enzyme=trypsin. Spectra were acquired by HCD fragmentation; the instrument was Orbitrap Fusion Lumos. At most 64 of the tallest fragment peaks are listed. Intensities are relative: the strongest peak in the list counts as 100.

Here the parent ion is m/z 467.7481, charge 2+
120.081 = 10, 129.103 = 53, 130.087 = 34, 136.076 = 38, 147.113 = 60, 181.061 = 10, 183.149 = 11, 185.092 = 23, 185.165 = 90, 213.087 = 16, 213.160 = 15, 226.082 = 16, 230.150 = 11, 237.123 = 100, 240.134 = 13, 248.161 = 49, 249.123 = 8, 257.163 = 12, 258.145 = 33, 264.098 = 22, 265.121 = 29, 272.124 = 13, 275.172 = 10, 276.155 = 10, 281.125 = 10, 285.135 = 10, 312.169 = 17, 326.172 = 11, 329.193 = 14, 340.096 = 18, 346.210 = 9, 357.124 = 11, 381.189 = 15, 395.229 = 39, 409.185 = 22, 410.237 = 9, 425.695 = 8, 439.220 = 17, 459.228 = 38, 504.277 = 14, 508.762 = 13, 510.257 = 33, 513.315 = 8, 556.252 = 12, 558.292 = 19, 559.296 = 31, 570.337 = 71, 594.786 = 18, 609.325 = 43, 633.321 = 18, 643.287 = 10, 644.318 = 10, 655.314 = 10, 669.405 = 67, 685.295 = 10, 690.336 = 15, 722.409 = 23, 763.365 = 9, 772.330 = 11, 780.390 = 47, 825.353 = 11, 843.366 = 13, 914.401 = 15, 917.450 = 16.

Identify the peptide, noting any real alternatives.
DPIVAYEK [almost certain]

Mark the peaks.
147.11 = y1 +K, 276.16 = y2 +E, 439.22 = y3 +Y, 510.26 = y4 +A, 609.33 = y5 +V, 722.41 = y6 +I, 410.24 = y7^2 +P, 213.09 = b2 +DP, 326.17 = b3 +I, 129.10 = y1-H2O, 130.09 = y1-NH3, 258.15 = y2-H2O, 185.09 = a2, 136.08 = immonium Y
Another precursor seems to contribute: LVGDVHFESAAQK (3+, m/z 467.58): 213.16 = b2, 275.17 = y2, 346.21 = y3, 504.28 = y5, 633.32 = y6, 780.39 = y7, 917.45 = y8